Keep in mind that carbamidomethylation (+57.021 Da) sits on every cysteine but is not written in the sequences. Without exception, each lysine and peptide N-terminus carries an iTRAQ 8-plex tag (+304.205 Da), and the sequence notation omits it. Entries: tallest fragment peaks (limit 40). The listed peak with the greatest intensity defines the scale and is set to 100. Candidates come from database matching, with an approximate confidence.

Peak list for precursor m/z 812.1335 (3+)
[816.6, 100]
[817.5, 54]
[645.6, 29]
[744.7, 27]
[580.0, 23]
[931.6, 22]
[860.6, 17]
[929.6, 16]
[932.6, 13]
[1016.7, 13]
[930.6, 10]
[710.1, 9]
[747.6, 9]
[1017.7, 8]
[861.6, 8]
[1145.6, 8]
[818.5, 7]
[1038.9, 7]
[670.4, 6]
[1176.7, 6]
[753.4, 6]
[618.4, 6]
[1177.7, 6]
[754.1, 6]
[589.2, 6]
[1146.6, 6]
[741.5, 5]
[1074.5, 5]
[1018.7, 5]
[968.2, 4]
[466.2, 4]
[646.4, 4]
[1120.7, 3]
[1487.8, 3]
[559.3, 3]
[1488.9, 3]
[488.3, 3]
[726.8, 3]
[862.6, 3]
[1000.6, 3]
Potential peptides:
1) SIIEIASTGIESLPVNFALR | 0.99
Modifications: only the fixed ones; Formula: C103[13C]7H184N27[15N]O33; Intensity explained: 78%; Backbone bonds with an ion: 10 of 19; Measured neutral mass: 2433.379 Da
Peak annotations:
* 816.6 = y7
* 817.5 = y7 M+1
* 645.6 = b10^2
* 744.7 = b12-18^2
* 931.6 = b6
* 860.6 = b5
* 929.6 = y8
* 932.6 = b6 M+1
* 1016.7 = y9
* 930.6 = y8 M+1
* 710.1 = b11^2
* 747.6 = b4
* 1017.7 = y9 M+1
* 861.6 = b5 M+1
* 1145.6 = y10
* 1176.7 = b9
* 618.4 = b3
* 1146.6 = y10 M+1
* 1018.7 = b7
* 1487.8 = b12-18
* 1488.9 = b12-18 M+1
* 1000.6 = b7-18

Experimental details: organism=Rattus rattus. Experimental condition: material: INS-1E insulinoma cells; strain: INS-1E. Protease for the digest: trypsin. Run on LTQ Orbitrap Velos, fragmented with CID. Expect fragment mass errors of up to 0.5 m/z.